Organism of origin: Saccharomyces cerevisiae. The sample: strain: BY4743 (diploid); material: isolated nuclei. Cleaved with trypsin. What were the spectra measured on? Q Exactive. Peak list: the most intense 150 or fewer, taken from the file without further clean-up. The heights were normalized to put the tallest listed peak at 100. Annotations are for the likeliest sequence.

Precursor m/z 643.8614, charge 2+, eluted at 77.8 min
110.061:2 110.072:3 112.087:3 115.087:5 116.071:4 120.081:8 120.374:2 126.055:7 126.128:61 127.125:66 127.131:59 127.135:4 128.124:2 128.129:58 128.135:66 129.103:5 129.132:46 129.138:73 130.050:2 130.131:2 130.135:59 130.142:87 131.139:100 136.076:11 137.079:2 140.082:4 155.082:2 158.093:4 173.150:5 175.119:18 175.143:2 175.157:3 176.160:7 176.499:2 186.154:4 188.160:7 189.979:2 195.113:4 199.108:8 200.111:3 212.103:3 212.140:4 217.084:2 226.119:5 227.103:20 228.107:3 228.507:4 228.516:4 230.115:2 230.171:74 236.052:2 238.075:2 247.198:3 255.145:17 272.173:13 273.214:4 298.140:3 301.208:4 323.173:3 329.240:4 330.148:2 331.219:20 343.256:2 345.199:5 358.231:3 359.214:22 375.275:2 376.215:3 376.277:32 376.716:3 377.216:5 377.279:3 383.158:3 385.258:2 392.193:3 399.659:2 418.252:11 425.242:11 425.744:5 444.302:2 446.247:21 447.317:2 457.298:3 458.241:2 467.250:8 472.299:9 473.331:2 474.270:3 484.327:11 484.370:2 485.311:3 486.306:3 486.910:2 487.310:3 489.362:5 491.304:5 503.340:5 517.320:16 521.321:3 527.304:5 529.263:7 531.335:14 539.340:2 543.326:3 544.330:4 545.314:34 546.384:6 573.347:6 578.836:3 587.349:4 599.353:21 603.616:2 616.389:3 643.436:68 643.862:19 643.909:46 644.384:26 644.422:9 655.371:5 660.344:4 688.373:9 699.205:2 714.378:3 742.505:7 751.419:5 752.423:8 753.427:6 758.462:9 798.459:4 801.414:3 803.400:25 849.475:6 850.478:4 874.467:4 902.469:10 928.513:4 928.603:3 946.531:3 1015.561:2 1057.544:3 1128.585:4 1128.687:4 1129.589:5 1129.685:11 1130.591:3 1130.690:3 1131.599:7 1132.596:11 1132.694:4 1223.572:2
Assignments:
175.12 y1+
272.17 y2+
385.26 y3+
484.33 y4+
599.35 y5+
714.38 y6+
928.51 y8+
359.21 b1+
472.30 b2+
573.35 b3+
688.37 b4+
803.40 b5+
902.47 b6+
1015.56 b7+
158.09 y1-NH3+
255.15 y2-NH3+
331.22 a1+
444.30 a2+
643.86 p++
425.24 int DVIP
112.09 R-NH3 immonium
230.17 whole tag
126.13 tag reporter
127.13 tag reporter
127.13 tag reporter
127.14 tag reporter
128.12 tag reporter
128.13 tag reporter
128.14 tag reporter
129.13 tag reporter
129.14 tag reporter
130.13 tag reporter
130.14 tag reporter
130.14 tag reporter
131.14 tag reporter
Peptide call: [TMT6plex]-ELTN[Deamidated]DVIPR
Estimated confidence: 99%
Modifications: a TMT 6/10/11-plex tag on the N-terminus and deamidation on N4
Molecular formula: C53[13C]4H96N13[15N]O19
Error: +0.1 ppm
Bond coverage: 8 of 8
Precursor neutral mass: 1285.708 Da
Order not shown by the fragments: none